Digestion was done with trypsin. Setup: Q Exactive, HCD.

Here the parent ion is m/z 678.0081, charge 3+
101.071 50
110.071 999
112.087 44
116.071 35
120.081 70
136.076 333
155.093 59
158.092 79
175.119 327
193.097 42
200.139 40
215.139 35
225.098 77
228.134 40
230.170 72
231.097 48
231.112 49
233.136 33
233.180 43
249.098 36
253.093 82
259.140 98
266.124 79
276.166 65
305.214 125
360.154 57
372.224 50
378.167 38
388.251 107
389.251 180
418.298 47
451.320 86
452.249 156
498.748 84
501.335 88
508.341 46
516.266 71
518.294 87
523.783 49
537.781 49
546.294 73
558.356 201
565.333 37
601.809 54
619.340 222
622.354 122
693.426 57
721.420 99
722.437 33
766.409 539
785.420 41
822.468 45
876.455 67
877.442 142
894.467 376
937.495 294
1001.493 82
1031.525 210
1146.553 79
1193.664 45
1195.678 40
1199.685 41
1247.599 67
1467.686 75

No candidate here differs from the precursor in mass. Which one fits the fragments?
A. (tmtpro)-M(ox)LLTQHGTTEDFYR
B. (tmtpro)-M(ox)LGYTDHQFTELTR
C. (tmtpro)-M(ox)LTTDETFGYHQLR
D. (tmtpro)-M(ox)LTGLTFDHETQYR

Pick B, (tmtpro)-M(ox)LGYTDHQFTELTR. Series b and y, matched ions: 4 for A, 17 for B, 4 for C and 4 for D.

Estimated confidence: 99%
Peak identities:
101.07	imm Q
110.07	imm H
112.09	imm R-NH3
120.08	imm F
136.08	imm Y
158.09	y1-NH3
175.12	y1
215.14	internal LT
225.10	internal DH-CO
231.10	internal TE
253.09	internal DH
259.14	y2-NH3
266.12	internal HQ
276.17	y2
305.21	whole tag
360.15	internal FTE-H2O
372.22	y3-NH3
378.17	internal FTE
389.25	y3
452.25	b1
501.34	b2-CH4SO
516.27	y8^2
518.29	y4
558.36	b3-CH4SO
565.33	b2
619.34	y5
622.35	b3
721.42	b4-CH4SO
766.41	y6
785.42	b4
822.47	b5-CH4SO
876.46	y7-H2O
877.44	y7-NH3
894.47	y7
937.50	b6-CH4SO
1001.49	b6
1031.53	y8
1146.55	y9
1247.60	y10
1467.69	y12